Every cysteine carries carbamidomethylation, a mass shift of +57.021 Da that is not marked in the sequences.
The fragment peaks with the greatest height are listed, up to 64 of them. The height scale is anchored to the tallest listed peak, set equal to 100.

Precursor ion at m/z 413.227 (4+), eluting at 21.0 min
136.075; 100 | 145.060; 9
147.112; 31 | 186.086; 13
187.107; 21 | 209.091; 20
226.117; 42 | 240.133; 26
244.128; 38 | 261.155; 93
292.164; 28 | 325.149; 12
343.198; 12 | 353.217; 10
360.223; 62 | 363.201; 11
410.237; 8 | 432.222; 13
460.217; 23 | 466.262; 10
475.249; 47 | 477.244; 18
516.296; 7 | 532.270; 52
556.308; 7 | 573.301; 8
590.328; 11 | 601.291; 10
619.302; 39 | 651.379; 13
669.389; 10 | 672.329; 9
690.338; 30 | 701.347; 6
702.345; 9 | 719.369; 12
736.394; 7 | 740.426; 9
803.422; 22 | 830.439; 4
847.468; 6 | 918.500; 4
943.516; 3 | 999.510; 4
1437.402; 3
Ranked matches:
* YKANLEKLASGDVNK: 99%
Modified residues: none; Calculated mass: 1648.8784 Da; Matched intensity: 77%; Cleavages seen: 13 of 14; Protein: RNA polymerase-binding transcription factor CarD (carD, A0R561); Position in protein: 89-103; Taxon: Mycolicibacterium smegmatis; Stretches of unproven order: Y1-K2
Assigned peaks:
immonium Y 136.075
internal SG 145.060
y1 147.112
internal AN 186.086
y2-NH3 244.128
y2 261.155
b2 292.164
y3-NH3 343.198
y3 360.223
b3 363.201
b4-NH3 460.217
y9^2 466.262
y4 475.249
b4 477.244
b9^2 516.296
y5 532.270
b5-NH3 573.301
b5 590.328
y6-H2O 601.291
y6 619.302
y7-H2O 672.329
y7 690.338
b6-NH3 702.345
b6 719.369
y8 803.422
b7-NH3 830.439
b7 847.468
b8-NH3 943.516

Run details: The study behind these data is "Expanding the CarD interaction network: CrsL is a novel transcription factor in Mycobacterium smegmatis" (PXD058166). Organism: Mycolicibacterium smegmatis. Sample conditions: material: cells; genotype: CarD-FLAG; treatment: anhydrotetracycline induction; dose: 1 ng/mL anhydrotetracycline; time: stationary phase (24 h); medium: Middlebrook 7H9 with 0.2% glycerol and 0.05% Tween 80; extract: anti-FLAG immunoprecipitation eluate. Cleaved with trypsin. MS/MS on Orbitrap Fusion Lumos, fragmentation by HCD.